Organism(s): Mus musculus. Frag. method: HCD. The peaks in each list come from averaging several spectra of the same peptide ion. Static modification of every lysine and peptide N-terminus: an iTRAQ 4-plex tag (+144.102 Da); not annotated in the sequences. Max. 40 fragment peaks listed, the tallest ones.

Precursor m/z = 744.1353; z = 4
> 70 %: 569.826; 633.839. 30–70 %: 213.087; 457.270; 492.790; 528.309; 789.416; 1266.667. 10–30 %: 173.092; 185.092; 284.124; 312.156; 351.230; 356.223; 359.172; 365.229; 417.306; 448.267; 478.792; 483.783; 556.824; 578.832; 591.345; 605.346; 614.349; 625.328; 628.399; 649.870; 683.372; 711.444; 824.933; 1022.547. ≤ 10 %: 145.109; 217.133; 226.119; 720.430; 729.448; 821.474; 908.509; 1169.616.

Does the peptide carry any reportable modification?
Yes, the peptide has phosphorylation on S21.

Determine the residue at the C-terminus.
That is arginine (R).

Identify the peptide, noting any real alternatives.
1. KPNTPSAATAAPDVPFNSTGS[Phospho]FKR: probable
2. KPNTPSAATAAPDVPFNST[Phospho]GSFKR: outside chance
Too few site-determining ions to place the modification firmly.

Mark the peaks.
tag ion = 145.109 | AT internal = 173.092 | PS internal = 185.092 | PD internal = 213.087 | APD internal = 284.124 | PDV internal = 312.156 | b4-H2O++ = 356.223 | PFN internal = 359.172 | b4++ = 365.229 | b1 = 417.306 | b6-H2O++ = 448.267 | b6++ = 457.270 | b7-H2O++ = 483.783 | b7++ = 492.790 | b8++ = 528.309 | b9-H2O++ = 569.826 | b9++ = 578.832 | b10-H2O++ = 605.346 | b10++ = 614.349 | b3 = 628.399 | y10-H3PO4++ = 633.839 | b11++ = 649.870 | y11-H3PO4++ = 683.372 | b4-H2O = 711.444 | y5-H3PO4 = 720.430 | b4 = 729.448 | y13-H3PO4++ = 789.416 | y6-H3PO4 = 821.474 | y14-H3PO4++ = 824.933 | y7-H3PO4 = 908.509 | y8-H3PO4 = 1022.547 | y9-H3PO4 = 1169.616 | y10-H3PO4 = 1266.667